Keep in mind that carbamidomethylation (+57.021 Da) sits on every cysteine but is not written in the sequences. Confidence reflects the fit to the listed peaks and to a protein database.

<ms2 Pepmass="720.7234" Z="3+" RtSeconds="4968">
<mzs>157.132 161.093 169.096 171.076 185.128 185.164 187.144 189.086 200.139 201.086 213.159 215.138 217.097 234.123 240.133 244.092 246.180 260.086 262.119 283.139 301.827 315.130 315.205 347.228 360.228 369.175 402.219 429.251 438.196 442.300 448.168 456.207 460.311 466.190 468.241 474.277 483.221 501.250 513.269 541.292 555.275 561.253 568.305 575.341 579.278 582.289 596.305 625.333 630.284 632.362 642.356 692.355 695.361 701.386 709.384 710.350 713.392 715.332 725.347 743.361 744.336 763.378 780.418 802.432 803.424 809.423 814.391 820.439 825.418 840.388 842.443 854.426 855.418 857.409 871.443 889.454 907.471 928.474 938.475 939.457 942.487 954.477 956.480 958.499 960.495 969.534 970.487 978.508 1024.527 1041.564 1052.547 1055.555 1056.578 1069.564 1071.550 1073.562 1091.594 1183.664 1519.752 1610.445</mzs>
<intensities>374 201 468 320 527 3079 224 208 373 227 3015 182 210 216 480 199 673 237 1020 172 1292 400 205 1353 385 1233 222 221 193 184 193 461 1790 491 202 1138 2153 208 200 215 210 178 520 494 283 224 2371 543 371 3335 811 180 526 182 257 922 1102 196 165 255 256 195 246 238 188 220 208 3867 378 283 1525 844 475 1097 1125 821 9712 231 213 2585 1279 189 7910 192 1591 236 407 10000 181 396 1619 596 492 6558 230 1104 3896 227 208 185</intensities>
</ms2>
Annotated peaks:
ion	m/z
y2 +VK	246.180
y3 +T	347.228
y4 +L	460.311
y5 +D	575.341
y6 +G	632.362
y8 +TS	820.439
y9 +S	907.471
y10 +A	978.508
y11 +L	1091.594
b2 +VL	213.159
b3 +F	360.228
b4 +N	474.277
b6 +PA	642.356
b7 +A	713.392
b8 +E	842.443
b9 +N	956.480
b10 +I	1069.564
y4-H2O	442.300
y7-H2O	701.386
y8-H2O	802.432
y9-H2O	889.454
y10-H2O	960.495
b6-NH3	625.333
b8-NH3	825.418
b9-H2O	938.475
b9-NH3	939.457
b10-NH3	1052.547
a2	185.164
a10	1041.564
internal-LA-CO	157.132
internal-ST-CO	161.093
internal-PA	169.096
internal-ST-H2O	171.076
internal-LA	185.128
internal-LT-CO	187.144
internal-ST	189.086
internal-AE	201.086
internal-LT	215.138
internal-FN-CO	234.123
internal-PAA	240.133
internal-EN	244.092
internal-SGD	260.086
internal-FN	262.119
internal-NPA	283.139
internal-AEN	315.130
internal-PAAE	369.175
internal-PAAEN	483.221
internal-PAAENI	596.305
Match: VLFNPAAENILASTSGDLTVK
Confidence: confident, 99%
Not ruled out: nothing close
Modified residues: none; Share of listed intensity explained: 80%; Bonds covered: 16 of 20; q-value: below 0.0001; Measured neutral mass: 2159.148 Da; Termini: one end was not made by the enzyme; Residues whose order the peaks leave open: V1-L2, P5-A6, T14-S15, V20-K21

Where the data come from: Derived from Sordaria macrospora. The sample: strain: R19027 (wild type); genotype: wild type; genome: PRJNA391581; material: mycelium; time: 7 days; medium: BMM liquid medium; method: trypsin digestion, pH 8. Peptides were produced with trypsin as the protease.